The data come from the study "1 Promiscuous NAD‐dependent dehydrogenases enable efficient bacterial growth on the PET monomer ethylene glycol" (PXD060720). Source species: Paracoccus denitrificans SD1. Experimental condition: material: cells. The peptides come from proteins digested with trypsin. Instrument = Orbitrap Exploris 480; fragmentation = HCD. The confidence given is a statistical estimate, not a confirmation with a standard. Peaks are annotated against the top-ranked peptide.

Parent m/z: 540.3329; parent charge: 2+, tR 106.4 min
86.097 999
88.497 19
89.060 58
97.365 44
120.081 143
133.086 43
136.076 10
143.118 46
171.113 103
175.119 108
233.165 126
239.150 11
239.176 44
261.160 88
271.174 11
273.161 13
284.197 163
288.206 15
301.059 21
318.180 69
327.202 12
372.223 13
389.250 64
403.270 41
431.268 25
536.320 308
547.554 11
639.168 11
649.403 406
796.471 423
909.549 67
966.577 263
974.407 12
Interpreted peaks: y1 (175.119) | y2 (288.206) | y3 (389.250) | y4 (536.320) | y5 (649.403) | y6 (796.471) | y7 (909.549) | y8 (966.577) | b2 (171.113) | b3 (284.197) | b4 (431.268) | y2-NH3 (271.174) | y3-NH3 (372.223) | a2 (143.118) | a4 (403.270) | internal LF-CO (233.165) | internal LF (261.160) | internal GLF (318.180) | imm(L/I) (86.097) | imm(F) (120.081)
Ranked matches: {"LGLFLFTLR": "99%"}
Modifications: none | Chemical formula: C54H86N12O11 | Calculated mass: 1078.6539 Da | Mass error: -2.5 ppm | Share of listed intensity explained: 92% | From protein: D-lyxose ketol-isomerase (Pden_4049, A1B9C1) | Protein positions: 63-71 | Taxon: Paracoccus denitrificans